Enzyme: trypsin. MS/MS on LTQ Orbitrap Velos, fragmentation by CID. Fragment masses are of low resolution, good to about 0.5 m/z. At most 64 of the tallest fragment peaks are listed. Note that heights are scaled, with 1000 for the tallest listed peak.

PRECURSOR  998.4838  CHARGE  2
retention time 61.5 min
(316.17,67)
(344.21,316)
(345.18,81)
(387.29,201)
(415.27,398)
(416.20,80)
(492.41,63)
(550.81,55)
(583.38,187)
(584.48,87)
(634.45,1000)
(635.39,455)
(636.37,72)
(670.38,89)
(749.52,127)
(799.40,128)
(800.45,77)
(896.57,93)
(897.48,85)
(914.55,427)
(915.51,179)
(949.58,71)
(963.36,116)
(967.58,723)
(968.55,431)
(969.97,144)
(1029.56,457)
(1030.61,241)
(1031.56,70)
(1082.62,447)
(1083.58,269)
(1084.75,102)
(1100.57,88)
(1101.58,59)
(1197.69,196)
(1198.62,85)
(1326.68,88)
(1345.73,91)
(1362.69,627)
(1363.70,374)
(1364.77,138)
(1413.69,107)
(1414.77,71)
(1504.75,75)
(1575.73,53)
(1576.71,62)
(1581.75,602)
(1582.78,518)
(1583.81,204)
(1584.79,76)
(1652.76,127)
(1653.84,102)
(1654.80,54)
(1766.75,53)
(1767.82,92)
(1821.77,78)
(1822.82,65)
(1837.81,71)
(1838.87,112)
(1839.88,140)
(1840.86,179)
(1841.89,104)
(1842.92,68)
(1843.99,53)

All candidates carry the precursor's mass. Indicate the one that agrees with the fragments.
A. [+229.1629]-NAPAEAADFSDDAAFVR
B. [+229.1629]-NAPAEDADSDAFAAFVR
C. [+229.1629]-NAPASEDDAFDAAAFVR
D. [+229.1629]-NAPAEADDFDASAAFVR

Best fit: C
Matching b and y ions: 11 for A, 12 for B, 23 for C and 10 for D.

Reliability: 99%
Identified fragments: 316.17 = a1, 344.21 = b1, 387.29 = a2, 415.27 = b2, 416.20 = b2 isotope, 492.41 = y4, 583.38 = b4, 584.48 = b4 isotope, 634.45 = y6, 635.39 = y6 isotope, 670.38 = b5, 749.52 = y7, 799.40 = b6, 800.45 = b6 isotope, 896.57 = y8, 914.55 = b7, 915.51 = b7 isotope, 949.58 = y9-H2O, 967.58 = y9, 968.55 = y9 isotope, 1029.56 = b8, 1030.61 = b8 isotope, 1082.62 = y10, 1100.57 = b9, 1101.58 = b9 isotope, 1197.69 = y11, 1198.62 = y11 isotope, 1326.68 = y12, 1345.73 = b11-NH3, 1362.69 = b11, 1363.70 = b11 isotope, 1413.69 = y13, 1414.77 = y13 isotope, 1504.75 = b13, 1575.73 = b14, 1576.71 = b14 isotope, 1581.75 = y15, 1582.78 = y15 isotope, 1652.76 = y16, 1653.84 = y16 isotope, 1821.77 = b16, 1822.82 = b16 isotope